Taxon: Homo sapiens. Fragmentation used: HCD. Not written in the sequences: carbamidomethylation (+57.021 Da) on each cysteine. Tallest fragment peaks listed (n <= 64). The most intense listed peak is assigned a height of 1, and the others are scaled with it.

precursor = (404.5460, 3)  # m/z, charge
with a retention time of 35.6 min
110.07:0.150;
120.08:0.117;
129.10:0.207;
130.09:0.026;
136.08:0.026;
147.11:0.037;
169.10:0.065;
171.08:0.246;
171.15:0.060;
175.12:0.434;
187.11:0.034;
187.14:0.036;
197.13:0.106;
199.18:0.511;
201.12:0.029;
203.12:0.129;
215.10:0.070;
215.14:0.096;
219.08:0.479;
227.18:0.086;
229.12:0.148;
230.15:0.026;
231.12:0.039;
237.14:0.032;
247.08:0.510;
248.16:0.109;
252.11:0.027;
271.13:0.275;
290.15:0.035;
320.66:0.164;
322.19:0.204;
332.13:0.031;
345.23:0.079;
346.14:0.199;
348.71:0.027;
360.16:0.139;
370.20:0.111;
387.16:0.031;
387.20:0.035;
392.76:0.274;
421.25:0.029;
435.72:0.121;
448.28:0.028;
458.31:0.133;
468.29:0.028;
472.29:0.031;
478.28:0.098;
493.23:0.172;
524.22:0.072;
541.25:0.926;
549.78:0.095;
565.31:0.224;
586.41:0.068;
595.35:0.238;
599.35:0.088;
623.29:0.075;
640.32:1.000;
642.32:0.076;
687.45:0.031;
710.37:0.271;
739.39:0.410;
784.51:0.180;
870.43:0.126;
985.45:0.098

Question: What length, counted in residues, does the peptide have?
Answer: 10 residues long.

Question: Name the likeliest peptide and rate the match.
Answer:
- LLDMVVHNDR (secure)

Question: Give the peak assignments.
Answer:
110.07 → H immonium
175.12 → y1
199.18 → a2
201.12 → internal LD-CO
203.12 → internal MV-CO
219.08 → internal DM-CO
227.18 → b2
229.12 → internal LD
231.12 → internal MV
237.14 → internal VH
247.08 → internal DM
252.11 → internal HN
271.13 → y4²⁺
290.15 → y2
320.66 → y5²⁺
346.14 → internal DMV
360.16 → internal LDM
370.20 → y6²⁺
387.16 → y3-NH3
435.72 → y7²⁺
493.23 → y8²⁺
524.22 → y4-NH3
541.25 → y4
549.78 → y9²⁺
623.29 → y5-NH3
640.32 → y5
739.39 → y6
870.43 → y7
985.45 → y8

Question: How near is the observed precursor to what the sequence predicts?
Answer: theoretical_mz=404.5449; error=+2.7 ppm.

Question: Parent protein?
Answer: Histone H2A-Bbd type 1 (H2AB1, P0C5Y9), residues 87 to 96; the same sequence is also encoded elsewhere (other genes: 1).

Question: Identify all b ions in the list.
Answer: b2.

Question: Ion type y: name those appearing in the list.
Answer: y1, y2, y4, y5, y6, y7, y8 and y9.